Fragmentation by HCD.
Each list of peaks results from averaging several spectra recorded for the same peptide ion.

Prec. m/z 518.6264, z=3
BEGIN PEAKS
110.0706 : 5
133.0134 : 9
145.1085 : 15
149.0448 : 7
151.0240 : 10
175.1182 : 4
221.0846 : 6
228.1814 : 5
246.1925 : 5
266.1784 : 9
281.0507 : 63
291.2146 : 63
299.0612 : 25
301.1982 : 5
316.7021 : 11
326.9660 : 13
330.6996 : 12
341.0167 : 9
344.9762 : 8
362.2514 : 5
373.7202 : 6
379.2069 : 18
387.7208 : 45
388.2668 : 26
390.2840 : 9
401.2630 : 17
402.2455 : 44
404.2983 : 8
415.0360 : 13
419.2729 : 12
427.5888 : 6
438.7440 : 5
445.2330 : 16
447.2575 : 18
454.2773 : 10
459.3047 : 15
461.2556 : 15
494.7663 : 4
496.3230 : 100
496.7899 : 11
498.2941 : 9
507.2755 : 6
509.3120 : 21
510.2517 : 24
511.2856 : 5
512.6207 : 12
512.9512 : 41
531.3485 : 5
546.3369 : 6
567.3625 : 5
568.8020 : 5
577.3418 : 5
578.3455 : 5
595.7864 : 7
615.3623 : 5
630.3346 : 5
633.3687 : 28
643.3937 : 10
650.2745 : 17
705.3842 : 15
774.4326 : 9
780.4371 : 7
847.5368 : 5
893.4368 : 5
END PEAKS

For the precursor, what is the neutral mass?
It is 1552.857 Da, since (m/z − 1.00728) × 3 gives that value.

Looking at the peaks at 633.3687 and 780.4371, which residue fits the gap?
Gap: 147.0684 | Match: phenylalanine (F) | Residue mass: 147.0684

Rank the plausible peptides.
(itraq4)-K(itraq4)NENFDVQK(itraq4) [almost certain, 99%]

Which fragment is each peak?
whole tag: 145.1085
b2^2+: 266.1784
y1: 291.2146
b3^2+: 330.6996
b4-NH3^2+: 379.2069
b4^2+: 387.7208
y2-H2O: 401.2630
y2-NH3: 402.2455
y2: 419.2729
b5^2+: 461.2556
b6-NH3^2+: 510.2517
precursor-H2O^3+: 512.6207
precursor-NH3^3+: 512.9512
b2: 531.3485
y4-H2O: 615.3623
y4: 633.3687
b4: 774.4326
y5: 780.4371

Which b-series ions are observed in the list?
b2, b3, b4 and b5.